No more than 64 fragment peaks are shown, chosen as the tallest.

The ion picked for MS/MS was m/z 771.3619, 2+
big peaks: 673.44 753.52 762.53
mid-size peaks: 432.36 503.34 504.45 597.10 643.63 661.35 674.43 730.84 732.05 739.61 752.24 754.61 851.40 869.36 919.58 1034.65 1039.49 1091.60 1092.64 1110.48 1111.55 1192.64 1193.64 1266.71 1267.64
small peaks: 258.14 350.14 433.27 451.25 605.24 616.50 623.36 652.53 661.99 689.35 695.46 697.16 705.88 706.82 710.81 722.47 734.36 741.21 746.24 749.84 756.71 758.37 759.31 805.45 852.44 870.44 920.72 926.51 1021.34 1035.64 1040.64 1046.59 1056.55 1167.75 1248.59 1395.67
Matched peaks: 258.14 = y2-H2O+, 350.14 = b3+, 432.36 = y4+, 451.25 = b4+, 503.34 = y5+, 504.45 = y5+ 13C, 597.10 = y12++, 605.24 = b6-H2O+, 616.50 = y6+, 623.36 = b6+, 652.53 = y13-H2O++, 661.35 = y13++, 673.44 = y7+, 674.43 = y7+ 13C, 752.24 = b7-H2O+, 762.53 = prec-H2O++, 851.40 = b8-H2O+, 852.44 = b8-H2O+ 13C, 869.36 = b8+, 870.44 = b8+ 13C, 919.58 = y9+, 920.72 = y9+ 13C, 926.51 = b9+, 1034.65 = y10+, 1035.64 = y10+ 13C, 1039.49 = b10+, 1040.64 = b10+ 13C, 1091.60 = y11+, 1110.48 = b11+, 1111.55 = b11+ 13C, 1192.64 = y12+, 1193.64 = y12+ 13C, 1248.59 = b13-H2O+, 1266.71 = b13+, 1267.64 = b13+ 13C, 1395.67 = b14+
Candidates: {"GYETGDM[Oxidation]VGLAGVEK": "99%"}
Mods: oxidation on M7; Formula: C65H104N16O25S; Theoretical neutral mass: 1540.7079 Da; Share of listed intensity explained: 67%; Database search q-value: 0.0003

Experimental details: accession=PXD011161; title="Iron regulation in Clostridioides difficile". Organism of origin: Clostridioides difficile 050-P50-2011. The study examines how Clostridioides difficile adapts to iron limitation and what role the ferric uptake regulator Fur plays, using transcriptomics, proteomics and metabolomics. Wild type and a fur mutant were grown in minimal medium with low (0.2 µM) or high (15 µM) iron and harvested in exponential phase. Cells lysed by sonication in urea/thiourea/CHAPS buffer, acetone precipitation, SDS-PAGE with lanes cut into 10 slices, in-gel trypsin digestion; nanoLC (self-packed C18, 80 min acetic acid/acetonitrile gradient) on an Orbitrap Elite. Recorded for this sample: material: cells (cytoplasmic proteome); genotype: wild type; treatment: low iron; dose: 0.2 µM iron; time: exponential growth phase; medium: Clostridium difficile minimal medium (CDMM). The proteins had been digested by trypsin. Which instrument and fragmentation? LTQ Orbitrap Elite and CID. Fragment m/z values are accurate only to about 0.5.